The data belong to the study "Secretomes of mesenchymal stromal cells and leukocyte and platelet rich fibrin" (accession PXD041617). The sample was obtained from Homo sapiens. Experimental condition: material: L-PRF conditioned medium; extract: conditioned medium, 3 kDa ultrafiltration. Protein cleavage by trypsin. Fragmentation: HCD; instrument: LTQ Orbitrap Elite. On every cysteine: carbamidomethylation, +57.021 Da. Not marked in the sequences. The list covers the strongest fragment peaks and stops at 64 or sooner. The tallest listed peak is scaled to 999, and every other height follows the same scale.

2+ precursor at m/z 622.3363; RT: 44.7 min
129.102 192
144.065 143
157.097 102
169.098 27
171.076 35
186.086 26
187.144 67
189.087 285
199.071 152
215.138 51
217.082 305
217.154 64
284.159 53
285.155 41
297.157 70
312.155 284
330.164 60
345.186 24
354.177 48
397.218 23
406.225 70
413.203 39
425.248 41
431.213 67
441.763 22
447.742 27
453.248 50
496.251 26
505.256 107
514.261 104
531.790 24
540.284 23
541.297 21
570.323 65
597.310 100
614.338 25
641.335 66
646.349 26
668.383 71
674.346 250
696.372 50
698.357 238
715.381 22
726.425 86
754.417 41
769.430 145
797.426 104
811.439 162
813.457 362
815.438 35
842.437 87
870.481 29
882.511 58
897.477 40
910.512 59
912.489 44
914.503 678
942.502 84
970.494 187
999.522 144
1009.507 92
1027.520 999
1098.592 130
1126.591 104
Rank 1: DTLTSRPAQGVV
Match probability: 99%
Precursor error: +1.0 ppm | Matched intensity: 76% | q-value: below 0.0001 | Neutral mass: 1242.658 Da | Specificity: one end was not made by the enzyme
Ions assigned: 129.10 internal GV-CO, 157.10 internal GV, 169.10 internal PA, 186.09 internal QG, 187.14 internal TL-CO, 189.09 a2, 199.07 b2-H2O, 215.14 internal TL, 217.08 b2, 217.15 y2, 285.16 internal QGV, 297.16 internal PAQ, 312.16 b3-H2O, 330.16 b3, 345.19 internal TSR, 354.18 internal PAQG, 413.20 b4-H2O, 431.21 b4, 453.25 internal PAQGV, 505.26 b10-H2O++, 514.26 b10++, 570.32 y6, 646.35 a6, 674.35 b6, 726.43 y7, 813.46 y8, 842.44 b8, 897.48 y9-NH3, 914.50 y9, 942.50 a9, 970.49 b9, 999.52 a10, 1009.51 b10-H2O, 1027.52 b10, 1098.59 a11, 1126.59 b11